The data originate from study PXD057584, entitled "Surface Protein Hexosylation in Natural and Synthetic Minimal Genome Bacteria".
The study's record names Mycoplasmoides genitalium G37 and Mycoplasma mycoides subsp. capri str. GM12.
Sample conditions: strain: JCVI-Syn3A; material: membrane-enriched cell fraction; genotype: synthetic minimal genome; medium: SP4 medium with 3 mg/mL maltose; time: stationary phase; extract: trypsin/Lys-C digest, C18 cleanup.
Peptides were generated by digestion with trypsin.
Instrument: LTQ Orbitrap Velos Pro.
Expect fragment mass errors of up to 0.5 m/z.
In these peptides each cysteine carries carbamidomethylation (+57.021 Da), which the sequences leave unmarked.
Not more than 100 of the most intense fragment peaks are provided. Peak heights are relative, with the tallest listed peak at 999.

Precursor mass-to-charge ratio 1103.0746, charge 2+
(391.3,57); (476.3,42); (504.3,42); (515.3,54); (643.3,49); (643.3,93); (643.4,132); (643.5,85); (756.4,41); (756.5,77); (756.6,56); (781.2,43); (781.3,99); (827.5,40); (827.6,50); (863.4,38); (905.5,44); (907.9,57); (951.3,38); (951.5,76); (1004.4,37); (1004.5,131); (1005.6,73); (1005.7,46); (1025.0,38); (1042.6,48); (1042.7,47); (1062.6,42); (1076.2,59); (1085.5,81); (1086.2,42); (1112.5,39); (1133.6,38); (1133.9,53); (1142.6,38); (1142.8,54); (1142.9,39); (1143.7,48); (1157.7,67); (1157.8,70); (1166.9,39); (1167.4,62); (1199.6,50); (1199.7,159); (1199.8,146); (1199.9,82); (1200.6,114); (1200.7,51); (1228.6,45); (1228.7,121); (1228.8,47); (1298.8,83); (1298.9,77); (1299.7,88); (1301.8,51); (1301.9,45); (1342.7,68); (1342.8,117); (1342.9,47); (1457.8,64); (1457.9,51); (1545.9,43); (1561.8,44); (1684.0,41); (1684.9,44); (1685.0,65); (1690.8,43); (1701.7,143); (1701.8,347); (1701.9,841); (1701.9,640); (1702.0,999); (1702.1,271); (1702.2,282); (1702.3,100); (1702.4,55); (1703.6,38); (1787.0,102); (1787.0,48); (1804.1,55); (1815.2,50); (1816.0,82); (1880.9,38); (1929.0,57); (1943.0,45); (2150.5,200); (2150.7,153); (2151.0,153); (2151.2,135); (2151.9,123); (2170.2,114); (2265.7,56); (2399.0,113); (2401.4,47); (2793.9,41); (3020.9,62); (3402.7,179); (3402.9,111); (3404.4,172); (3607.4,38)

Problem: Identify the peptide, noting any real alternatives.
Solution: LYNIPFDNADTNALQINLR, high, 90%

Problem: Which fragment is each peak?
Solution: y4 = 515.3 | y5 = 643.4 | y6 = 756.5 | y7 = 827.6 | y9 = 1042.6 | y10 = 1157.8 | y11 = 1228.7 | y12 = 1342.8 | y13 = 1457.8 | y15 = 1702.0 | y16 = 1815.2 | y16++ = 907.9 | y17 = 1929.0 | b3 = 391.3 | b4 = 504.3 | b7 = 863.4 | b15 = 1690.8 | b16 = 1804.1 | y15-H2O = 1684.0 | y15-NH3 = 1685.0 | b14-NH3 = 1545.9 | b16-NH3 = 1787.0 | a4 = 476.3

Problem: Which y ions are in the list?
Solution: y4, y5, y6, y7, y9, y10, y11, y12, y13, y15, y16 and y17.

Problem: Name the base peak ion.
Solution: m/z 1702.0 corresponds to y15, i.e. the last 15 residues (PFDNADTNALQINLR), charge 1+.

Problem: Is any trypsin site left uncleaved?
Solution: None were missed.

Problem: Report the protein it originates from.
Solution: Lipoprotein B (lppB, Q647J0, Mycoplasma mycoides), residues 162 to 180.